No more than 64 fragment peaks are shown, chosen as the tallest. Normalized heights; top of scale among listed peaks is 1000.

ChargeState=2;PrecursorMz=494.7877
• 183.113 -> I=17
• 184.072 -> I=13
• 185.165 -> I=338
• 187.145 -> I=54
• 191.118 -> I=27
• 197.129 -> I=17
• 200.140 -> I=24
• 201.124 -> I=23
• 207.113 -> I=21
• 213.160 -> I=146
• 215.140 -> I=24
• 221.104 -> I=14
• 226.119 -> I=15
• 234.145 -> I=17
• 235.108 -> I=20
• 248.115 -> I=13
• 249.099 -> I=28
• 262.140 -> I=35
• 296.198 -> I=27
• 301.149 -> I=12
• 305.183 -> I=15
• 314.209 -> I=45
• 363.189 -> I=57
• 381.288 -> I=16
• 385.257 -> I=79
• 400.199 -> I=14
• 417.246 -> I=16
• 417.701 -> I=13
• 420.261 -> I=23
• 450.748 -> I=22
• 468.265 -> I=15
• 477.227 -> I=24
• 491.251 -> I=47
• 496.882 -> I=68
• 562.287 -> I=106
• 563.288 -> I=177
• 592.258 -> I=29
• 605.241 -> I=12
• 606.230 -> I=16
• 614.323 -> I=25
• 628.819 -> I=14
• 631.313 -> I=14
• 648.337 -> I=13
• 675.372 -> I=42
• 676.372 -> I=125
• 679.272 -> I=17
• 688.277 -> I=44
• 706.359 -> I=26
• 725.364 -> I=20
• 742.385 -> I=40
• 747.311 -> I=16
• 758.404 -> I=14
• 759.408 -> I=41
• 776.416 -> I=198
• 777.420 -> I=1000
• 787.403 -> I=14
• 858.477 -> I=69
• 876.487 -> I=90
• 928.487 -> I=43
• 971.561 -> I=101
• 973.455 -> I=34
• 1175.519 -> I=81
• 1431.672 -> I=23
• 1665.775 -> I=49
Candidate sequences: {"LVTLAQTDK": "near certain, 99%"}
Modifications: none
Molecular formula: C43H77N11O15
Monoisotopic mass: 987.5601 Da
Precursor error: +0.8 ppm
Intensity explained: 28%
Bonds covered: 6 of 8
Taxon: Saccharomyces cerevisiae
Precursor neutral mass: 987.561 Da
Stretches of unproven order: L1-V2, D8-K9
Interpreted peaks: 262.140 y2; 363.189 y3; 491.251 y4; 562.287 y5; 675.372 y6; 776.416 y7; 213.160 b2; 314.209 b3; 758.404 y7-18; 296.198 b3-18; 185.165 a2; 301.149 int(AQT)

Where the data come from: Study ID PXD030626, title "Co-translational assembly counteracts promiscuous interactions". The material is from Saccharomyces cerevisiae. Sample details: material: affinity pull-down eluate. Protease: trypsin. MS used: Orbitrap Fusion Lumos. Where isotope peaks gave a fragment's charge, it was converted to its singly charged m/z.